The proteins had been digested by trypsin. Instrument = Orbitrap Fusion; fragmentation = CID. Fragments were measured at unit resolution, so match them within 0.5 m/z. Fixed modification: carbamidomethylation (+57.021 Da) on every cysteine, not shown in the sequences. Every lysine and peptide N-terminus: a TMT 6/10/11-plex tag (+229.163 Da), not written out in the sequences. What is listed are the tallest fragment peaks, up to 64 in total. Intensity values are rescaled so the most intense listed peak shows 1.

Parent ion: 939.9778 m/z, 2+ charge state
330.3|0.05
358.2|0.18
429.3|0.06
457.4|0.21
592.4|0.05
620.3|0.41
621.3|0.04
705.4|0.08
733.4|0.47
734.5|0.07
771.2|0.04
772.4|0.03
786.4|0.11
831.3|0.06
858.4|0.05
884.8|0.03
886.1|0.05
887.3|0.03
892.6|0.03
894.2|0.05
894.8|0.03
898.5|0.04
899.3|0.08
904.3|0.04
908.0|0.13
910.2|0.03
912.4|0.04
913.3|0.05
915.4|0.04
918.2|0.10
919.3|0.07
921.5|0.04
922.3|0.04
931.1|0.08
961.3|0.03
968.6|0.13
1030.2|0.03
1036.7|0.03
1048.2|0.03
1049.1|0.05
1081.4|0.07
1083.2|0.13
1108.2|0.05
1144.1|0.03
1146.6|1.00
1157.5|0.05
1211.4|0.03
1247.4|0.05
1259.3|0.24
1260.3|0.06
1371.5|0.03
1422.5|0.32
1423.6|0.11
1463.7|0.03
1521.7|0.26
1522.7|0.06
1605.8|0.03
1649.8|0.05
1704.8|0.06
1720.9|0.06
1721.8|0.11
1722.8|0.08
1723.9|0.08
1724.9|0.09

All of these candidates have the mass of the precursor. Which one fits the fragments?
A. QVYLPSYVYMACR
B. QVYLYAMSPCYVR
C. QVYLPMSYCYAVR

(C)

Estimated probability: 99%
Peak identities: {"330.3": "a1", "358.2": "b1", "429.3": "a2", "457.4": "b2", "592.4": "a3", "620.3": "b3", "621.3": "b3 M+1", "705.4": "a4", "733.4": "b4", "734.5": "b4 M+1", "831.3": "y6", "918.2": "y7", "919.3": "y7 M+1", "931.1": "parent-H2O++", "1146.6": "y9", "1259.3": "y10", "1260.3": "y10 M+1", "1371.5": "b9", "1422.5": "y11", "1423.6": "y11 M+1", "1521.7": "y12", "1522.7": "y12 M+1", "1605.8": "b11", "1704.8": "b12"}